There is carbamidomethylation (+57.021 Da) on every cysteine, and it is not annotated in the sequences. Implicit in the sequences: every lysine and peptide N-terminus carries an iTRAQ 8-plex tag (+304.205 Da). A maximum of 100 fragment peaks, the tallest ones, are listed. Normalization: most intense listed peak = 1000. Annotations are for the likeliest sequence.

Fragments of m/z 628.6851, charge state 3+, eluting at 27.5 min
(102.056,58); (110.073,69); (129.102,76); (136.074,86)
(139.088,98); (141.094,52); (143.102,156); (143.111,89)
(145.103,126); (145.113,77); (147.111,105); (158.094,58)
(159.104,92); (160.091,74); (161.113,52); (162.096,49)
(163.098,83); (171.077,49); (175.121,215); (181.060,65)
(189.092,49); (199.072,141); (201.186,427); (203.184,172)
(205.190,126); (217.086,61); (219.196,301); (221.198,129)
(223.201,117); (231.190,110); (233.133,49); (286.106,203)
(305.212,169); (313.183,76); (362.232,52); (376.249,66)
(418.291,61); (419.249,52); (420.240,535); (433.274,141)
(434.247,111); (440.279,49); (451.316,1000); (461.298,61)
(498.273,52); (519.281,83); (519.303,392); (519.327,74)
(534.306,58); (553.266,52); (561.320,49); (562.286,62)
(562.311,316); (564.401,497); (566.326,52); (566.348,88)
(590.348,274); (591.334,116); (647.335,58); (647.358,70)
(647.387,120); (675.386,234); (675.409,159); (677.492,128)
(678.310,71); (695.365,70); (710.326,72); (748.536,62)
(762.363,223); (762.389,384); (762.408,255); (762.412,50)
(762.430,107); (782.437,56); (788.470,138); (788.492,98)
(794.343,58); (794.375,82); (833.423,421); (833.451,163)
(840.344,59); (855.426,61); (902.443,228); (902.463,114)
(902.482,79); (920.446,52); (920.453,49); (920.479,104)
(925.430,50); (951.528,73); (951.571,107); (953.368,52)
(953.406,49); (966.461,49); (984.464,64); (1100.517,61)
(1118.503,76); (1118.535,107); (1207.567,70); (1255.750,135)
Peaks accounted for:
451.316,y(1)
564.401,y(2)
677.492,y(3)
748.536,y(4)
420.240,b(1)
519.303,b(2)
590.348,b(3)
647.358,b(4)
762.389,b(5)
833.423,b(6)
920.453,b(7)
1207.567,b(10)
902.443,b(7)-H2O
1118.535,b(9)-H2O
305.212,intact tag
Proposed peptide: DVAGDASESALLK
Estimated confidence: 99%
Alternatives: nothing close
Monoisotopic mass: 1883.0461 Da
Matched intensity: 34%
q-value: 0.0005
Protein: Sodium/potassium-transporting ATPase subunit alpha (LOC101083636, A0ABI7YVU7)
Protein positions: 437-449

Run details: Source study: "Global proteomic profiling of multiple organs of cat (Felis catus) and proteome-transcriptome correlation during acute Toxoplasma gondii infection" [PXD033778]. The material is from Felis catus. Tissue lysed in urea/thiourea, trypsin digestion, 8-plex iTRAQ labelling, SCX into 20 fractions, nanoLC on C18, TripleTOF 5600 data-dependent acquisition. Conditions of this sample: time: 7 days post-infection. Peptides were produced with trypsin as the protease. Instrument | TripleTOF 5600.